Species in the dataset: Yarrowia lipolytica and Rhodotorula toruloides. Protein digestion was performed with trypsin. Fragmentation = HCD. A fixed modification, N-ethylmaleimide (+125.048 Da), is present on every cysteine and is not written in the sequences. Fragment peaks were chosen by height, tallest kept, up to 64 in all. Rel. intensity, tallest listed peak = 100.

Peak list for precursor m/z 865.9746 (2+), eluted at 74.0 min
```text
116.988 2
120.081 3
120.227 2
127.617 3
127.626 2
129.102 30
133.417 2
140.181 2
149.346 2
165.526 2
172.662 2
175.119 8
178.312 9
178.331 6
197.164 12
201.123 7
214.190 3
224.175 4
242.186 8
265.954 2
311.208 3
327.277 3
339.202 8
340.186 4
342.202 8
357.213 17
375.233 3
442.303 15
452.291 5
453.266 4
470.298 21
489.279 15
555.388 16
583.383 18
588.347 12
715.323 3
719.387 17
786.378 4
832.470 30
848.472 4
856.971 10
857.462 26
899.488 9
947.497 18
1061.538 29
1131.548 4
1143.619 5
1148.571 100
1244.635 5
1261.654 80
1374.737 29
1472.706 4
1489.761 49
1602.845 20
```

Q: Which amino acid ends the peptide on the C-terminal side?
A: R = arginine.

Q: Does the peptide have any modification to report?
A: No.

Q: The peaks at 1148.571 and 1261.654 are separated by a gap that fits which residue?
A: Observed 113.083, residue mass 113.084, matched to leucine or isoleucine (L/I).

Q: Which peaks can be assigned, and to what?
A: y1 (175.119) | int LS (201.123) | a2 (214.190) | b2-H2O (224.175) | b2 (242.186) | b3-H2O (339.202) | b3-NH3 (340.186) | int LDI (342.202) | b3 (357.213) | y3 (375.233) | a4 (442.303) | b4-H2O (452.291) | b4-NH3 (453.266) | b4 (470.298) | y4 (489.279) | a5 (555.388) | b5 (583.383) | y5 (588.347) | y6 (719.387) | y7 (832.470) | p-H2O(2+) (856.971) | p-NH3(2+) (857.462) | b8 (899.488) | y8 (947.497) | y9 (1061.538) | y10-NH3 (1131.548) | b10 (1143.619) | y10 (1148.571) | y11-NH3 (1244.635) | y11 (1261.654) | y12 (1374.737) | y13 (1489.761) | y14 (1602.845)

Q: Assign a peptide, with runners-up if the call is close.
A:
  KLDILSNDIMVNSLR (99%)

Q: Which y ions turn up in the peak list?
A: y1, y3, y4, y5, y6, y7, y8, y9, y10, y11, y12, y13 and y14.

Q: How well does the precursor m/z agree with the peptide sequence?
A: The mass error is -2.9 ppm, as the calculated m/z is 865.9771.

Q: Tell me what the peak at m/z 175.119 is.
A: The signal at m/z 175.119 is annotated y1: the last residue (R), charge 1+.

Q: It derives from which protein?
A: fructose-bisphosphatase (Rt10032_c08g3719, A0A511KH65, Rhodotorula toruloides), residues 78 to 92; number of other genes with the same peptide: 2.